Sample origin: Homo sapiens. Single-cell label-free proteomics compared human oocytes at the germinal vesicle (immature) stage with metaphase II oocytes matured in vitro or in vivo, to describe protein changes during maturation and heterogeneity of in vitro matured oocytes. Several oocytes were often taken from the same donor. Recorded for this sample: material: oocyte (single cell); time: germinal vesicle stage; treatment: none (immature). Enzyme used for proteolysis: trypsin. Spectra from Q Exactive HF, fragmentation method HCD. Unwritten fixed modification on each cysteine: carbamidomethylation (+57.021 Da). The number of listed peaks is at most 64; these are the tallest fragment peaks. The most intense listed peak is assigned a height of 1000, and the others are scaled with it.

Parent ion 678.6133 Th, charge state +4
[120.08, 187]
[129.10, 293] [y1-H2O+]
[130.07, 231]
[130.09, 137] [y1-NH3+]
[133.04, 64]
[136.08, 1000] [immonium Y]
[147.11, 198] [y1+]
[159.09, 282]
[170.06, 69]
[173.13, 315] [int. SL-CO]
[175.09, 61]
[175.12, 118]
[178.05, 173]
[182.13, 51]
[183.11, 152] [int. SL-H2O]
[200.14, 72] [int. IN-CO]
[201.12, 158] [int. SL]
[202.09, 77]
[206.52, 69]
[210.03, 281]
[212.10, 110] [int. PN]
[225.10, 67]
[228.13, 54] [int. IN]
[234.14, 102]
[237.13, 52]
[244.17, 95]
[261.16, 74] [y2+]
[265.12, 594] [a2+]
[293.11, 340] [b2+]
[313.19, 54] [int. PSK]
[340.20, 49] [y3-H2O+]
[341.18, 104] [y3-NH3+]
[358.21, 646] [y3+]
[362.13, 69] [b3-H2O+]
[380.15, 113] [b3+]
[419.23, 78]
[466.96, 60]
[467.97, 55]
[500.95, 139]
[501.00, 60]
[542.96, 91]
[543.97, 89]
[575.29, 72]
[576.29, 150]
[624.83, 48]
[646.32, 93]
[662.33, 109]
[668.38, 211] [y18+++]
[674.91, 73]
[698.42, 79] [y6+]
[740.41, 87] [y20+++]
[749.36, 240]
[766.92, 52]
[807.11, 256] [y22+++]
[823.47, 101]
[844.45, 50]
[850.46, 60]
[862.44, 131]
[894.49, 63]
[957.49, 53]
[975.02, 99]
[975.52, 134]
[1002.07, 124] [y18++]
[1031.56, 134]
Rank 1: YESLTDPSKLDSGKELHINLIPNK
How sure: 90%
PTMs: none
Monoisotopic mass: 2710.4178 Da
Error: +2.3 ppm
Explained intensity: 56%
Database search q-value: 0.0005
Measured neutral mass: 2710.424 Da